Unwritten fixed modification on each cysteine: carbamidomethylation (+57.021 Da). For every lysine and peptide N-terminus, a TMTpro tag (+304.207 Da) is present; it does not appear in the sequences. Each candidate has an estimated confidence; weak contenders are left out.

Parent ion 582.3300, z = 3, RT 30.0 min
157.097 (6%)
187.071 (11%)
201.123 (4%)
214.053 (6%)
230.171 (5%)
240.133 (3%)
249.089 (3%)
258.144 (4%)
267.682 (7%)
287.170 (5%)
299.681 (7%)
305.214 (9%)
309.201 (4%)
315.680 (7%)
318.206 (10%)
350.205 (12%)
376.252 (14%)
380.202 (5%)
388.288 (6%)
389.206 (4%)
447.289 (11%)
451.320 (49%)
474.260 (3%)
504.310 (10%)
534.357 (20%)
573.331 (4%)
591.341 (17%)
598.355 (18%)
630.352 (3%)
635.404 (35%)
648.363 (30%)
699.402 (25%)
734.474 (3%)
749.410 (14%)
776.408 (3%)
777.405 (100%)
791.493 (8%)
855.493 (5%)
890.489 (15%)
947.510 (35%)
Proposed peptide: AAGSGELGVTM[Oxidation]K, 99%
Modified residues: oxidation on M11; Chemical formula: C62[13C]14H131N15[15N]4O24S; Error: -0.3 ppm; Bonds covered: 11 of 11; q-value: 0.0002; Measured neutral mass: 1743.968 Da
Marked peaks: 157.097 int GV, 187.071 int GE, 201.123 int VT, 240.133 int GVT-H2O, 249.089 int TM[Oxidation], 258.144 int GVT, 267.682 y2-CH4SO 2+, 299.681 y2 2+, 305.214 intact tag, 318.206 y3-CH4SO 2+, 350.205 y3 2+, 376.252 b1, 447.289 b2, 451.320 y1, 504.310 b3, 534.357 y2-CH4SO, 573.331 b4-H2O, 591.341 b4, 598.355 y2, 630.352 b5-H2O, 635.404 y3-CH4SO, 648.363 b5, 699.402 y3, 734.474 y4-CH4SO, 749.410 a6, 777.405 b6, 791.493 y5-CH4SO, 855.493 y5, 890.489 b7, 947.510 b8

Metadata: The sample originates from Homo sapiens. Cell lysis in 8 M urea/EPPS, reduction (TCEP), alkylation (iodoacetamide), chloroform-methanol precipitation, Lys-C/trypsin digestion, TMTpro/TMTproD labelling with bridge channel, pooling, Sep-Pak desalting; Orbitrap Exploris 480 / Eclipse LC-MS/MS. Sample details: material: cells. Protease used: trypsin. The technique used to fragment the peptides was HCD.